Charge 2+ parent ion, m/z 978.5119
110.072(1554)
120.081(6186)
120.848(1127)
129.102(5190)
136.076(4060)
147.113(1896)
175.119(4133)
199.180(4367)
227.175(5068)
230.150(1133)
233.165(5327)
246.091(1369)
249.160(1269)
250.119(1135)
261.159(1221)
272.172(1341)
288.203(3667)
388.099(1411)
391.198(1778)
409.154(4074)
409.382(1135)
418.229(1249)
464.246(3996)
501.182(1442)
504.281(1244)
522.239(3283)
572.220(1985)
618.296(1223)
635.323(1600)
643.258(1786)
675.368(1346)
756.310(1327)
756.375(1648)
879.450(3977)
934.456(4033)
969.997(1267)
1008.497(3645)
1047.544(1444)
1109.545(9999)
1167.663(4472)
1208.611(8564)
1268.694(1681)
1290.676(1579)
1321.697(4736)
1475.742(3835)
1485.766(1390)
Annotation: 147.113: y1; 418.229: y4; 675.368: y6; 879.450: y8; 1008.497: y9; 1109.545: y10; 1208.611: y11; 1321.697: y12; 227.175: b2; 635.323: b5; 129.102: y1-H2O; 618.296: b5-NH3; 199.180: a2; 969.997: p-NH3 2+; 246.091: int(MN); 391.198: int(NYL); 409.154: int(MNY); 522.239: int(IMNY); 120.081: Imm-F; 136.076: Imm-Y
Shortlist:
- LIMNYLVTEGFKEAAEK, near certain
Monoisotopic mass: 1955.0074 Da
Share of listed intensity explained: 57%

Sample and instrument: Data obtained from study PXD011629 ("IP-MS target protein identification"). Conditions of this sample: material: SDS-PAGE gel band of immunoprecipitate; treatment: immunoprecipitation with monoclonal antibody; extract: antibody pull-down, in-gel digest. Digest: trypsin. Spectra were acquired by HCD fragmentation.